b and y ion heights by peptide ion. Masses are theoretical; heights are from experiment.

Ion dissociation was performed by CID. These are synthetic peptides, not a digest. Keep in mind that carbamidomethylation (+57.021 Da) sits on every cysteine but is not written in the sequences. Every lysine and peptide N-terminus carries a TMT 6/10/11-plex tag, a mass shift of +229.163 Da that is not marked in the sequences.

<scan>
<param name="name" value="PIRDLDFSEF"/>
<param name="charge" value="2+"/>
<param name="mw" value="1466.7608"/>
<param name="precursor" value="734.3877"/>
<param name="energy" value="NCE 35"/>
<masses>382.161 412.763 440.307 470.277 514.738 529.229 543.811 571.280 587.327 596.408 644.256 651.848 711.435 757.340 824.519 939.546 1028.468 1086.615 1173.646 1302.689</masses>
<heights>2 5 5 77 2 4 88 2 36 7 1 100 31 2 2 11 2 7 5 4</heights>
<label>"y3" "b5(2+)" "b2" "b6(2+)" "y8(2+)" "y4" "b7(2+)" "y9(2+)" "b8(2+)" "b3" "y5" "b9(2+)" "b4" "y6" "b5" "b6" "y8" "b7" "b8" "b9"</label>
</scan>

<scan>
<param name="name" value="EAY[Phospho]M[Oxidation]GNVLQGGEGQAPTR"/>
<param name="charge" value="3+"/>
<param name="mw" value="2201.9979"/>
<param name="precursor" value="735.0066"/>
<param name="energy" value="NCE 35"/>
<masses>276.167 315.172 359.213 373.219 408.204 430.250 436.715 444.257 500.744 557.286 572.315 606.820 629.337 663.842 673.280 692.352 758.379 765.870 815.401 820.315 872.422 877.336 887.385 922.904 991.379 1000.481 1090.448 1113.565 1203.532 1331.590</masses>
<heights>2 4 4 62 6 6 4 64 26 45 13 11 64 15 19 38 15 6 30 11 100 4 4 6 19 47 55 13 30 15</heights>
<label>"y2" "y6(2+)" "b1" "y3" "y8(2+)" "b2" "y9(2+)" "y4" "y10(2+)" "y11(2+)" "y5" "y12(2+)" "y6" "y13(2+)" "b3" "y14(2+)" "y7" "y15(2+)" "y8" "b4" "y9" "b5" "y16(2+)" "y17(2+)" "b6" "y10" "b7" "y11" "b8" "b9"</label>
</scan>

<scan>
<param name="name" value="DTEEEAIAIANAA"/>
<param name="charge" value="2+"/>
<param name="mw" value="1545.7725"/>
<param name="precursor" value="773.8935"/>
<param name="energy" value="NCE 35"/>
<masses>345.197 346.172 459.256 530.293 643.377 704.330 714.414 833.373 904.410 1017.494 1088.531 1201.615 1202.590 1272.652</masses>
<heights>15 23 15 31 15 8 23 8 23 92 69 100 54 23</heights>
<label>"b1" "y4" "y5" "y6" "y7" "b4" "y8" "b5" "b6" "b7" "b8" "b9" "y12" "b10"</label>
</scan>

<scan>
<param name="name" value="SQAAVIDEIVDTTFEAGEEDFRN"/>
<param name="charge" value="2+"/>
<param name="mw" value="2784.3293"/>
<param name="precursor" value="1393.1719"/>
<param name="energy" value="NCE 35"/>
<masses>436.230 445.261 516.298 551.257 587.335 680.300 686.403 799.488 809.342 815.355 866.364 871.897 914.514 937.401 1043.557 1050.474 1066.444 1100.008 1135.527 1156.641 1171.045 1213.512 1235.074 1255.710 1314.560 1327.145 1370.736 1415.607 1471.784 1530.634 1572.832 1629.703 1719.900 1742.787 1848.943 1871.829 1919.980 1977.001 1986.856</masses>
<heights>16 9 14 3 22 5 38 22 1 2 10 1 85 23 32 6 10 5 2 41 2 11 3 32 17 43 100 89 10 39 6 23 7 17 35 54 17 3 23</heights>
<label>"y3" "b2" "b3" "y4" "b4" "y5" "b5" "b6" "y6" "y14(2+)" "y7" "y15(2+)" "b7" "y8" "b8" "y18(2+)" "y9" "y19(2+)" "y20(2+)" "b9" "y21(2+)" "y10" "y22(2+)" "b10" "y11" "b22(2+)" "b11" "y12" "b12" "y13" "b13" "y14" "b14" "y15" "b15" "y16" "b16" "b17" "y17"</label>
</scan>